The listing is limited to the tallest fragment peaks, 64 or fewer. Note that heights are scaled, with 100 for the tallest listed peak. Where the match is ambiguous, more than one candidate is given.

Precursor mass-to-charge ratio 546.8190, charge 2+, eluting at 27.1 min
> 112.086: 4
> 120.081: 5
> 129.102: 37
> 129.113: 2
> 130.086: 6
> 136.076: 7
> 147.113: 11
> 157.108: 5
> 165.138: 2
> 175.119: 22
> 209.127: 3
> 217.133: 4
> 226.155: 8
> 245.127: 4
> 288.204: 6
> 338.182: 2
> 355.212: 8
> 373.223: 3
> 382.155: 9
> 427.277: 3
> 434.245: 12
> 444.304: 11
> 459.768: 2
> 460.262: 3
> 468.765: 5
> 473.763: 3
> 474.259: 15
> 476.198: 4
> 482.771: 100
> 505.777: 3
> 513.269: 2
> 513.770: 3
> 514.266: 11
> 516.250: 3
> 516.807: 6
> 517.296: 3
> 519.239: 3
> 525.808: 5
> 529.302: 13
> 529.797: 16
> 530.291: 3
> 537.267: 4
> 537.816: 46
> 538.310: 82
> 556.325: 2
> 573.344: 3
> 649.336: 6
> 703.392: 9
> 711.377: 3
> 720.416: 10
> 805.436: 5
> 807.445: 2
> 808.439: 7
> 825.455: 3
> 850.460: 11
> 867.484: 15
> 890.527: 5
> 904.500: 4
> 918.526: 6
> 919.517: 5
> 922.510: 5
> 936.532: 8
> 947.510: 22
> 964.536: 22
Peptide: KPFFERLR
ID confidence: 99%
Formula: C52H81N15O11
Error: -0.5 ppm
Intensity explained: 70%
Cleavages seen: 7 of 7
Order not shown by the fragments: none
Assignments:
| m/z | ion |
|---|---|
| 175.119 | y1 |
| 288.204 | y2 |
| 444.304 | y3 |
| 573.344 | y4 |
| 720.416 | y5 |
| 867.484 | y6 |
| 434.245 | y6^2 |
| 964.536 | y7 |
| 482.771 | y7^2 |
| 226.155 | b2 |
| 373.223 | b3 |
| 649.336 | b5 |
| 805.436 | b6 |
| 918.526 | b7 |
| 459.768 | b7^2 |
| 157.108 | y1-18 |
| 427.277 | y3-17 |
| 556.325 | y4-17 |
| 703.392 | y5-17 |
| 850.460 | y6-17 |
| 947.510 | y7-17 |
| 473.763 | y7-18^2 |
| 474.259 | y7-17^2 |
| 209.127 | b2-17 |
| 355.212 | b3-18 |
| 890.527 | a7 |
| 537.816 | precursor-18^2 |
| 538.310 | precursor-17^2 |
| 217.133 | int(PF-28) |
| 245.127 | int(PF) |
| 112.086 | Imm-R-17 |
| 120.081 | Imm-F |
| 129.113 | Imm-R |

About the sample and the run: The sample: run type: standard. Fragmentation was carried out by HCD. The sample consists of synthetic peptides.